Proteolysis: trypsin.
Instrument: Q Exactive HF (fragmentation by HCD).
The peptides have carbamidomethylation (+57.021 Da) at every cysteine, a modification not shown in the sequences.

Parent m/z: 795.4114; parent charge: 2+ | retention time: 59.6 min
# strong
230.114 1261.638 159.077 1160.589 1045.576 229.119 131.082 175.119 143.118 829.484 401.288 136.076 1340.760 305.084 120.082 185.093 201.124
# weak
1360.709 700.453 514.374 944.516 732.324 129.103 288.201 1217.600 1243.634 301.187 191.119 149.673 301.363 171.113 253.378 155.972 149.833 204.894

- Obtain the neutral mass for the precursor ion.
  1588.808 Da, calculated as (m/z − 1.00728) × 2.

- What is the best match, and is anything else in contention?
  SAAVTDTDEWILIR (99%)

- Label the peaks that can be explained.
  b3: 230.114
y10: 1261.638
b2: 159.077
y9: 1160.589
y8: 1045.576
a2: 131.082
y1: 175.119
internal AV-CO: 143.118
y6: 829.484
y3: 401.288
internal VT: 201.124
y11: 1360.709
y5: 700.453
y4: 514.374
y7: 944.516
y2: 288.201
y10-H2O: 1243.634
internal AV: 171.113

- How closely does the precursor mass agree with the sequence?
  Theoretical m/z = 795.4121, thus error = -0.9 ppm.

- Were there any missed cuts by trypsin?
  Missed cleavages: none.